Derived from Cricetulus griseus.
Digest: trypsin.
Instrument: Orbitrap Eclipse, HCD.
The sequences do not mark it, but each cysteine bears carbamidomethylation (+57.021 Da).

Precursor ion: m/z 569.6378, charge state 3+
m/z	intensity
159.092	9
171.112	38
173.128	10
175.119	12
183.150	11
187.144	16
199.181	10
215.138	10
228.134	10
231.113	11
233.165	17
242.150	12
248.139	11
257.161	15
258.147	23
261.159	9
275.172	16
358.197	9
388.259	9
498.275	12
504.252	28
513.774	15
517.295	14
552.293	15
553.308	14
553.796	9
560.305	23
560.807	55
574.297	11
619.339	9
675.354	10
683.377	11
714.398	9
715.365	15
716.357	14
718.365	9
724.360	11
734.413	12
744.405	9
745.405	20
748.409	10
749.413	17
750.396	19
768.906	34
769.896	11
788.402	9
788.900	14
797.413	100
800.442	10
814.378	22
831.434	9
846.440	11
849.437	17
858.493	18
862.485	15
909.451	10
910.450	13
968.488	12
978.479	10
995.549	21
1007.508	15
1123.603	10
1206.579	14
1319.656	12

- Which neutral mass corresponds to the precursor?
  A neutral mass of 1705.892 Da follows from (m/z − 1.00728) × 3.

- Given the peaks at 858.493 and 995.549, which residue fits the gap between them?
  gap=137.056; residue=histidine (H); residue mass=137.059

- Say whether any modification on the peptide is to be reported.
  None to report.

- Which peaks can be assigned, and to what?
  y2 = 275.172; y3 = 388.259; y4 = 517.295; y6 = 745.405; y7 = 858.493; y8 = 995.549; y8^2 = 498.275; y9 = 1123.603; y11^2 = 683.377; y13^2 = 768.906; y14^2 = 797.413; b2 = 171.112; b3 = 228.134; b8 = 849.437; b12 = 1319.656; y2-H2O = 257.161; y2-NH3 = 258.147; y9-H2O^2 = 553.308; y9-NH3^2 = 553.796; y14-H2O^2 = 788.402; y14-NH3^2 = 788.900; int. LQ = 242.150

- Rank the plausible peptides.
  LGGNELQHLEVELQK
Confidence in the match: 99%